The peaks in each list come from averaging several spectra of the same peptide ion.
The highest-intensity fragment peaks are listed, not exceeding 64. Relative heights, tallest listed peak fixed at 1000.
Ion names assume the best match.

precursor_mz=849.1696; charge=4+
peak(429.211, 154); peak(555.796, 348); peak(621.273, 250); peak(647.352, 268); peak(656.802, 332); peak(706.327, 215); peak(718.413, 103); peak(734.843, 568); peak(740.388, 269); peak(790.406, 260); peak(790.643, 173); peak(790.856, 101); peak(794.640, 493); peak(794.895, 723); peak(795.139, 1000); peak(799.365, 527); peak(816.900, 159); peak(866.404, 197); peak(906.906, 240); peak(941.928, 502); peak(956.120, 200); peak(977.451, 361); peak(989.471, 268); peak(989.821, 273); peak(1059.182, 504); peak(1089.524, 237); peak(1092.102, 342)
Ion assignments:
- y11²⁺, 621.273
- y12²⁺, 656.802
- y13²⁺, 706.327
- y14²⁺, 734.843
- y15²⁺, 799.365
- y18²⁺, 941.928
- y19²⁺, 977.451
- y27³⁺, 956.120
- y30³⁺, 1059.182
- y30⁴⁺, 794.640
- b4, 429.211
- y15-NH3²⁺, 790.856
- y30⁴⁺ 13C, 794.895
- y30⁴⁺ 13C2, 795.139
Best candidate: MSPLVSALHLYDIAADVEGVAADLSHC[Carbamidomethyl]NTPAR (0.90)
Mods: carbamidomethylation on C27 | Theoretical neutral mass: 3392.6493 Da | Share of listed intensity explained: 65% | Cleavages seen: 10 of 31 | Order not fixed by the main ion series: M1-S2, P3-L4, S6-I13, A15-V17, A22-R32

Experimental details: Sample: Zea mays. Tandem mass spectra were obtained by CID.